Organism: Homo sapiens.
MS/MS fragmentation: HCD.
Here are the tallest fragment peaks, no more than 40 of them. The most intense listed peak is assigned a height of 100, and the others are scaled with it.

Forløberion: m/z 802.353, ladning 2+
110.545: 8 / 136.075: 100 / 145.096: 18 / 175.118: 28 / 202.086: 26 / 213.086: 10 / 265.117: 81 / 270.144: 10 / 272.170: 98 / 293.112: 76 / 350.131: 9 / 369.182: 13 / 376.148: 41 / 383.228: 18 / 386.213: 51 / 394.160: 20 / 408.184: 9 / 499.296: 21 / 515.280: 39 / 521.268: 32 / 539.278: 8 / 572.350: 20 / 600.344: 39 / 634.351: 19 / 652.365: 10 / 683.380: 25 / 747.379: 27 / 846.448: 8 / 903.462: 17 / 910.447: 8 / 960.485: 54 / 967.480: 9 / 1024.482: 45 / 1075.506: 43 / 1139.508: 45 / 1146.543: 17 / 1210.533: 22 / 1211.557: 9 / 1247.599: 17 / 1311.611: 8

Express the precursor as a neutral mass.
Computed: 1602.691 Da. Method: (m/z − 1.00728) × 2.

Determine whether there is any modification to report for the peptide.
Yes, the peptide carries oxidation on M9.

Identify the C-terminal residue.
Arginine, symbol R.

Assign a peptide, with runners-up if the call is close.
YETADGGYM(ox)TLNPR
Reliability: 99%

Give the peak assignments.
136.075  immonium Y
272.170  y2
265.117  a2
293.112  b2
960.485  y9-CH4SO
386.213  y3
1139.508  y10
1024.482  y9
1075.506  y10-CH4SO
376.148  b3-H2O
600.344  y5
175.118  y1
747.379  y6
683.380  y6-CH4SO
499.296  y4
394.160  b3
1247.599  y12-CH4SO
1146.543  y11-CH4SO
903.462  y8-CH4SO
846.448  y7-CH4SO
910.447  y7

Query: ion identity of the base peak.
m/z 136.075 is due to immonium Y, that is, the immonium ion of tyrosine.

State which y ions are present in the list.
y1, y2, y3, y4, y5, y6, y7, y9 and y10.